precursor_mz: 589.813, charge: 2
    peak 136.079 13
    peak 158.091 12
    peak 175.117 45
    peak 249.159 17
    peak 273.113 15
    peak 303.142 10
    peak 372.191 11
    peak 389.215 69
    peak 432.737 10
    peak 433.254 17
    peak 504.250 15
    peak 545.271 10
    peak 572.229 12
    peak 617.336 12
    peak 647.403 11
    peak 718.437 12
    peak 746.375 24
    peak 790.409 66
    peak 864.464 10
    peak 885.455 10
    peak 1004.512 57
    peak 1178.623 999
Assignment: IYREIDVDR
How sure: very strong
Explained intensity: 94%
Backbone bonds with an ion: 5 of 8
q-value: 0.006
Protein's organism: Homo sapiens
Neutral mass: 1177.611 Da
Residues whose order the peaks leave open: I1-R3, V7-D8
Fragment annotation:
- 175.117: y1 +R
- 389.215: y3 +VD
- 504.250: y4 +D
- 617.336: y5 +I
- 746.375: y6 +E
- 433.254: b3 +IYR
- 790.409: b6 +EID
- 1004.512: b8 +VD
- 158.091: y1-NH3
- 372.191: y3-NH3
- 885.455: y7-NH3
- 545.271: b4-NH3
- 249.159: a2
- 1178.623: prec

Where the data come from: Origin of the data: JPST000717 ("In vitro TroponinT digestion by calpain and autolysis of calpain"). Sample from Homo sapiens. The sample: material: in vitro protein digest (troponin T and calpain); treatment: calpain digestion. Digested with trypsin. Mass spectrometer: TripleTOF 5600.